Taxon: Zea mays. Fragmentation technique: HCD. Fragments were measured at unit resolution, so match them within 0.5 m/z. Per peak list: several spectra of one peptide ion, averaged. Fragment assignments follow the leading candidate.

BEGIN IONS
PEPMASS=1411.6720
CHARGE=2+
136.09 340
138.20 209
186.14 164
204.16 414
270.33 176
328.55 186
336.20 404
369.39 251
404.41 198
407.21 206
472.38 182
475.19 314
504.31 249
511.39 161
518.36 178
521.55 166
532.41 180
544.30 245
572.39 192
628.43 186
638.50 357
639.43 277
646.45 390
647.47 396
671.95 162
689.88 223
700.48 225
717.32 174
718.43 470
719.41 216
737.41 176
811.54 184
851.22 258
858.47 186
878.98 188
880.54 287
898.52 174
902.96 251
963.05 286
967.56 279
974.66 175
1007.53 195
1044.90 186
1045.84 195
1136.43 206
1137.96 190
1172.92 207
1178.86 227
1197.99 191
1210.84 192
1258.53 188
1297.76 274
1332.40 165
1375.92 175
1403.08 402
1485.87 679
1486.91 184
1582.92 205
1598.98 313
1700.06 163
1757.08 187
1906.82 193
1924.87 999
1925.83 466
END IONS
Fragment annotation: 136.09 -> Y immonium, 369.39 -> b(4)-NH3, 475.19 -> y(5), 532.41 -> b(5)-NH3, 638.50 -> y(6), 646.45 -> b(6)-H2O, 647.47 -> b(6)-NH3, 717.32 -> b(7)-H2O, 718.43 -> b(7)-NH3, 719.41 -> b(7)-NH3 M+1, 737.41 -> y(7), 878.98 -> y(17)(2+), 880.54 -> b(8)-H2O, 898.52 -> b(8), 963.05 -> y(19)(2+), 967.56 -> y(9) or a(9), 1044.90 -> y(20)(2+), 1137.96 -> y(22)(2+), 1210.84 -> y(11), 1297.76 -> y(12), 1403.08 -> prec-H2O(2+), 1485.87 -> y(14), 1486.91 -> y(14) M+1, 1598.98 -> y(15), 1700.06 -> y(16), 1757.08 -> y(17), 1924.87 -> y(19), 1925.83 -> y(19) M+1
Candidate peptides:
1. QSLGYDAYPAGTISTSNETEVYGTGLK: 98%
PTMs: none
Chemical formula: C123H188N30O46
Calculated monoisotopic mass: 2821.3294 Da
Share of listed intensity explained: 53%
Residues whose order the peaks leave open: Q1-Y5, D6-A7, P9-A10, S14-T15, N17-E20, G23-K27